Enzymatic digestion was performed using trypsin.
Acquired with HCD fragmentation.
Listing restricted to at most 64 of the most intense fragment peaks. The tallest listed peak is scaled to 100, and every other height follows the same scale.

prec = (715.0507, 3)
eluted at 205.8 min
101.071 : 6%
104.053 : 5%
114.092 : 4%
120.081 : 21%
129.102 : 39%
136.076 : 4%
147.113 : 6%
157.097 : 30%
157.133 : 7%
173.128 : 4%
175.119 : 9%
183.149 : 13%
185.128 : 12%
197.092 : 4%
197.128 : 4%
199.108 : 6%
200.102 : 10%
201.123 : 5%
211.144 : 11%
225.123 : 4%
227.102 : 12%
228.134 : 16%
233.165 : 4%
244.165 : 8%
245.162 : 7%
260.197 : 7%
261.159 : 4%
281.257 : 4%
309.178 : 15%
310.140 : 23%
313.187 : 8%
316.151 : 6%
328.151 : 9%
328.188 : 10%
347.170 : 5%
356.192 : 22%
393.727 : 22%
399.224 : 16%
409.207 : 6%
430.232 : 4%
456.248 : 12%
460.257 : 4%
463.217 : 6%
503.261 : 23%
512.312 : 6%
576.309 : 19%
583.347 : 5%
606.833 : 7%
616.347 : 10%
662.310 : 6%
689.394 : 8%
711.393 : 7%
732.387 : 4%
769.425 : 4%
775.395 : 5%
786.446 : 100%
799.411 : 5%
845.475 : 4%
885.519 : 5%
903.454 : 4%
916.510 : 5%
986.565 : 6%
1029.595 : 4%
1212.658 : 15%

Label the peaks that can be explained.
  175.12 y1 +R
  576.31 y5
  689.39 y6 +L
  786.45 y7 +P
  393.73 y7++
  885.52 y8 +V
  986.57 y9 +T
  1212.66 y11 +PE
  606.83 y11++
  157.10 b1 +[Carbamyl]-I
  228.13 b2 +A
  356.19 b3 +Q
  503.26 b4 +F
  616.35 b5 +L
  769.43 y7-NH3
  129.10 a1
  173.13 internal LS-CO
  183.15 internal IP-CO
  197.13 internal VP
  199.11 internal PE-CO
  200.10 internal AQ
  201.12 internal LS
  211.14 internal IP
  227.10 internal PE
  233.17 internal FL-CO
  261.16 internal FL
  310.14 internal PET-H2O
  316.15 internal LSD
  328.15 internal PET
  347.17 internal AQF
  399.22 internal PLST
  460.26 internal AQFL
  463.22 internal FLSD
  101.07 Q immonium
  120.08 F immonium

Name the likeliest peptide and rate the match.
[Carbamyl]-IAQFLSDIPETVPLSTVNR, 99%

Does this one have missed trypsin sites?
None present.

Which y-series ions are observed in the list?
y1, y5, y6, y7, y8, y9 and y11.

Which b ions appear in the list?
b1, b2, b3, b4 and b5.

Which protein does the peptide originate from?
3-ketoacyl-CoA thiolase, peroxisomal (ACAA1, P09110), residues 103 to 121.